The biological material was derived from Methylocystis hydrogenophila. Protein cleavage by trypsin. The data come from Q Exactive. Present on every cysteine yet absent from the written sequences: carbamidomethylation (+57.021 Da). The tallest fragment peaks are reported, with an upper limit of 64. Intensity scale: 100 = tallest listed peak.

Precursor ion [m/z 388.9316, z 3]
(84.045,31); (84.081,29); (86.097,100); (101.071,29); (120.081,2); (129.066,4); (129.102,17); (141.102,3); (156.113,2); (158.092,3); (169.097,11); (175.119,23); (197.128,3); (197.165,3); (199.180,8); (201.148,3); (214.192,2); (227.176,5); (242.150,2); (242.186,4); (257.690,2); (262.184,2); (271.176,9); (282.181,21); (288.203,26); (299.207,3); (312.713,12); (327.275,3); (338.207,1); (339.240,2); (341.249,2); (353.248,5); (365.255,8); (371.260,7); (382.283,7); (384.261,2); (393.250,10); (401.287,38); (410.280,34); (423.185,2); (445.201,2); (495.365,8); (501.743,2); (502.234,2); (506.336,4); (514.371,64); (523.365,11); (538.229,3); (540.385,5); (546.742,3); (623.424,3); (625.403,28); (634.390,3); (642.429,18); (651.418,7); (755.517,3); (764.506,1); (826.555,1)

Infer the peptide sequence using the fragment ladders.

The precursor has m/z 388.9316 and charge 3+, which gives a neutral mass of 1163.773 Da.

y series, read from the C-terminus, beginning at water plus a proton (19.018):
y1 175.119: +156.101 = R
y2 288.203: +113.084 = L/I
y3 401.287: +113.084 = L/I
y4 514.371: +113.084 = L/I
y5 642.429: +128.058 = Q
y6 755.517: +113.088 = L/I
y7 826.555: +71.038 = A
MH+ - last y ion: 338.23 = a stretch of undetermined residues

Stepping through the b ions from the N-terminus, beginning from a proton (1.007):
b2 242.186: +241.179 = a gap consistent with K + L/I
b3 339.240: +97.054 = P
b4 410.280: +71.040 = A
b5 523.365: +113.085 = L/I
b6 651.418: +128.053 = Q
b7 764.506: +113.088 = L/I
Going from the last b ion to the whole peptide (MH+ minus water): 382.26 = a stretch of undetermined residues

Result: <241.179>PALQLLLR, incomplete where a mass is shown. Leu and Ile weigh the same, so both are written L.

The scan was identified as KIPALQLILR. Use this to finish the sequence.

KI weighs 241.179, for the gap of 241.179.
Total: 1163.775 Da calculated, 1163.773 Da from the precursor.

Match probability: 99%
Peak identities: {"y1": 175.12, "y2": 288.20, "y3": 401.29, "y3^2": 201.15, "y4": 514.37, "y4^2": 257.69, "y5": 642.43, "y6": 755.52, "y7": 826.56, "b2": 242.19, "b3": 339.24, "b4": 410.28, "b5": 523.37, "b5^2": 262.18, "b6": 651.42, "b7": 764.51, "y1-17": 158.09, "y2-17": 271.18, "y3-17": 384.26, "y5-17": 625.40, "b4-17": 393.25, "b4-17^2": 197.13, "b5-17": 506.34, "b6-17": 634.39, "a2": 214.19, "a4": 382.28, "a5": 495.37, "a6": 623.42, "int PA-28": 141.10, "int PA": 169.10, "int LI-28": 199.18, "int LI": 227.18, "int LQ": 242.15, "int IPA": 282.18, "imm Q-17": 84.05, "imm K-17": 84.08, "imm L/I": 86.10, "imm Q": 101.07}